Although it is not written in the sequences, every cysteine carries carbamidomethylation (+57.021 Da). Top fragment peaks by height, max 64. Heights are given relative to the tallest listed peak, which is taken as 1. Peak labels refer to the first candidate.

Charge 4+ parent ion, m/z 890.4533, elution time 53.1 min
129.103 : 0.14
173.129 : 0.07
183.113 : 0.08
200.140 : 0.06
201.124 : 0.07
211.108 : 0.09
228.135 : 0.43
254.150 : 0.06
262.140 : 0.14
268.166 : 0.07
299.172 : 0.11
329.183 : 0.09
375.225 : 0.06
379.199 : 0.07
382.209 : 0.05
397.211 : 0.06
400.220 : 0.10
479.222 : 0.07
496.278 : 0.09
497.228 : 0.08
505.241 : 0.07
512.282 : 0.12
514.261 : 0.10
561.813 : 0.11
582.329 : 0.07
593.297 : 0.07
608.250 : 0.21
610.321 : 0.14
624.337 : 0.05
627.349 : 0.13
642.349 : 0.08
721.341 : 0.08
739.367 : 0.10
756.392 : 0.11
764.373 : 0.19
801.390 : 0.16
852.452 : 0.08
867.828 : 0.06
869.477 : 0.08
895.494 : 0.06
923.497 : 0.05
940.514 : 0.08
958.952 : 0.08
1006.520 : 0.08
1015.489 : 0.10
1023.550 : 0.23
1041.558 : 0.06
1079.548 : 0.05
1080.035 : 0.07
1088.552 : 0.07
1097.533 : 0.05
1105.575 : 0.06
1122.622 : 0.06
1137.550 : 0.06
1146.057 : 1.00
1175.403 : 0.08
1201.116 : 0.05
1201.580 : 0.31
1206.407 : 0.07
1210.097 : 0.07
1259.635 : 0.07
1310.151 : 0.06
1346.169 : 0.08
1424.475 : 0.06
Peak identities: 173.129 = int TV-CO | 183.113 = int TV-H2O | 200.140 = a2 | 201.124 = int TV | 211.108 = b2-NH3 | 228.135 = b2 | 262.140 = y2 | 299.172 = b3 | 329.183 = int TNI | 375.225 = y3 | 382.209 = b4-H2O | 400.220 = b4 | 514.261 = b5 | 610.321 = b6-NH3 | 627.349 = b6 | 739.367 = b7-NH3 | 756.392 = b7 | 764.373 = y19+++ | 852.452 = b8-NH3 | 869.477 = b8 | 940.514 = b9 | 1023.550 = b10-H2O | 1041.558 = b10 | 1097.533 = y18++ | 1122.622 = b11-H2O | 1137.550 = y19-NH3++ | 1146.057 = y19++ | 1201.580 = y20-NH3++ | 1210.097 = y20++ | 1310.151 = y22++
Peptide matches:
* LNATNIELATVQPGQNFHMFTKEELEEVIKD | high
Modifications: none; Bonds covered: 14 of 30; Taxon: Homo sapiens

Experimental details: In terms of species, the sample is from Homo sapiens. Fragmentation = HCD.